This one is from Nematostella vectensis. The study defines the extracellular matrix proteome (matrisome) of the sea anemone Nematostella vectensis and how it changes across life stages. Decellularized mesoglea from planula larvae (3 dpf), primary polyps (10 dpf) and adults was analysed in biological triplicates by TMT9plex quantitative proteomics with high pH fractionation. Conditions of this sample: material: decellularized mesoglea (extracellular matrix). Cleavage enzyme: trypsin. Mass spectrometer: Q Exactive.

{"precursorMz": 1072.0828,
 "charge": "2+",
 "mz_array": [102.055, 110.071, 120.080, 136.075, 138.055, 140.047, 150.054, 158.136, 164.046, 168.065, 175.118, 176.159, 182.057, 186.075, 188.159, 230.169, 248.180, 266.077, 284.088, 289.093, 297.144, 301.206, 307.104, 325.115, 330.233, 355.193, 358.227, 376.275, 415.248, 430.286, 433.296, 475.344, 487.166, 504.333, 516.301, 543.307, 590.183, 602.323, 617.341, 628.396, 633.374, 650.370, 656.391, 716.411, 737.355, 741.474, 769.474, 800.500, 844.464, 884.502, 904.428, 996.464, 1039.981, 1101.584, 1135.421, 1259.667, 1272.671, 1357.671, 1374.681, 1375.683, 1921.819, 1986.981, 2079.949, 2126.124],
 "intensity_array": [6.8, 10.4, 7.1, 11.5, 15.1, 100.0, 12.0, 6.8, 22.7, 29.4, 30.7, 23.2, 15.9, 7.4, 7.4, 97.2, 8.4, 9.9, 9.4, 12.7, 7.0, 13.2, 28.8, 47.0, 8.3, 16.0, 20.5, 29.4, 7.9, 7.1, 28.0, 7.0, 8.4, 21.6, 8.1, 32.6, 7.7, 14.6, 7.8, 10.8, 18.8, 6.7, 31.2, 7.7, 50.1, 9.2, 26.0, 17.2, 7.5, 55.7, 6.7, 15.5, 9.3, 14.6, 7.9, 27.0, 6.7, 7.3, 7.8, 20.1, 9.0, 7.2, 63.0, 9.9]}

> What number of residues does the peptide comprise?
It has 16 residues.

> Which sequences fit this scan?
(+229.16)-QGQLLDGTPELEEAGK(+229.16), probability 99%

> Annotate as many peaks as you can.
376.275 -> y1, 433.296 -> y2, 504.333 -> y3, 633.374 -> y4, 1101.584 -> y8, 1259.667 -> y10, 1374.681 -> y11, 358.227 -> b1, 415.248 -> b2, 543.307 -> b3, 656.391 -> b4, 769.474 -> b5, 884.502 -> b6, 1357.671 -> y11-17, 330.233 -> a1, 628.396 -> a4, 102.055 -> immonium E, 230.169 -> cleaved tag

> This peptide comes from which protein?
Fascin (NEMVEDRAFT_v1g182068, A7RUD3), residues 344 to 359.